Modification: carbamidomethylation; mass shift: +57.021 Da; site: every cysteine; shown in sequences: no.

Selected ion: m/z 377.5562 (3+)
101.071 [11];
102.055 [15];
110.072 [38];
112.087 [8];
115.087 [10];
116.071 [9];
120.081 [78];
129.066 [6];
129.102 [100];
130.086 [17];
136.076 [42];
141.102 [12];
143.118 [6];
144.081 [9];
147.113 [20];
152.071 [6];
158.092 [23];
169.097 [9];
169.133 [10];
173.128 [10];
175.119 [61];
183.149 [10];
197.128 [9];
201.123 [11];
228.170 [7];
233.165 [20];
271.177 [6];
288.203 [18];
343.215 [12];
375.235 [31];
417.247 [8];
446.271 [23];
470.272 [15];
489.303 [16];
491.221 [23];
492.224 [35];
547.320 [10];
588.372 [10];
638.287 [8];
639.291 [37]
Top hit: VKVEQTASLR 0.99
Modifications: none; Calculated mass: 1129.6455 Da; Precursor mass error: +1.1 ppm; Explained intensity: 26%; Cleavages seen: 6 of 9; Precursor neutral mass: 1129.647 Da; Order not shown by the fragments: V1-K2, V3-Q5
Fragment ions:
  175.119 y1+
  288.203 y2+
  375.235 y3+
  446.271 y4+
  547.320 y5+
  228.170 b2+
  158.092 y1-NH3+
  271.177 y2-NH3+
  101.071 imm. Q
  102.055 imm. E
  112.087 imm. R-NH3

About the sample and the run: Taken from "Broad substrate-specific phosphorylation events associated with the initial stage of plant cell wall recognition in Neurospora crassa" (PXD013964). The sample comes from Neurospora crassa. Conditions of this sample: strain: FGSC 2489; genotype: wild type; medium: Vogel's salts, pre-grown on 2% sucrose; treatment: glucomannodextrins; dose: 2 mM; time: 2 minute. Protease for the digest: trypsin. The mass spectrometer used for acquisition was Q Exactive.